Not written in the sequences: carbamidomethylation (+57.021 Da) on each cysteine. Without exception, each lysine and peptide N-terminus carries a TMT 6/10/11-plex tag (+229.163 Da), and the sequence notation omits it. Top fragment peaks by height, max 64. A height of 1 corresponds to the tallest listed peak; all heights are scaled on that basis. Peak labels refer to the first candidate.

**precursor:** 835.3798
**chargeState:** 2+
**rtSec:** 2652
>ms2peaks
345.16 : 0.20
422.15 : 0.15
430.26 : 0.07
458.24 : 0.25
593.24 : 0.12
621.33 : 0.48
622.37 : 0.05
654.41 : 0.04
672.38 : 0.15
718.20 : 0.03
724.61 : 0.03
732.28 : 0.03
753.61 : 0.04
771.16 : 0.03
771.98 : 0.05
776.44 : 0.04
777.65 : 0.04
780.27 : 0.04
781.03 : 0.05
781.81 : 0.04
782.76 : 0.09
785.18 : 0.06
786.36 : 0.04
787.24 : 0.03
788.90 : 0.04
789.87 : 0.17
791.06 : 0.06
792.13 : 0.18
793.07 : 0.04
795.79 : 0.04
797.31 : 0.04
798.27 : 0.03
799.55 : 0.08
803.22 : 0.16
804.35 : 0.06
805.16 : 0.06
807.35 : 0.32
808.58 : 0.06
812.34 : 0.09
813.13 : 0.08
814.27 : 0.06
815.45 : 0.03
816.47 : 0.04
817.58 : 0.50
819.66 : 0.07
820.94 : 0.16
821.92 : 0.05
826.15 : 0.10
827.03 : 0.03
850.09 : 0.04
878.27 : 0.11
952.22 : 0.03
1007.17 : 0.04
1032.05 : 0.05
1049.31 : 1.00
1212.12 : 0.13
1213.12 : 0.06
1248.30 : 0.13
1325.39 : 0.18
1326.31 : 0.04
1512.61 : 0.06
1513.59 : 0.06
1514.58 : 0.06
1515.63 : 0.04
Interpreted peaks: 345.16 b_1; 422.15 y_3; 430.26 a_2; 458.24 b_2; 593.24 a_3; 621.33 b_3; 622.37 b_3 iso1; 718.20 b_4; 792.13 y_7; 793.07 y_7 iso1; 826.15 prec-H2O²⁺; 878.27 b_5; 952.22 y_8; 1049.31 y_9; 1212.12 y_10; 1213.12 y_10 iso1; 1248.30 b_9; 1325.39 y_11; 1326.31 y_11 iso1
Likeliest peptide: DLYPCPGTDCSR [firm, 99%]
Mods: only the fixed ones
Chemical formula: C66[13C]4H109N18[15N]O24S2
Monoisotopic mass: 1668.7439 Da
Intensity explained: 50%
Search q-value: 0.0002
Protein match: Zinc finger protein Rlf (RLF, Q13129)
Position in protein: 669-680
Residues whose order the peaks leave open: P6-D9, C10-R12

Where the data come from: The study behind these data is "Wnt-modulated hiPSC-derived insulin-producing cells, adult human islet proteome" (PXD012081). Species sampled: Homo sapiens. The sample: run type: fraction series; material: hiPSC-derived pancreatic endocrine cells and adult pancreatic islets (mixed in TMT pool); extract: basic pH reversed-phase peptide fraction. Digestion: trypsin. Instrument: Orbitrap Fusion (fragmentation by CID). Fragment tolerance: 0.5 m/z.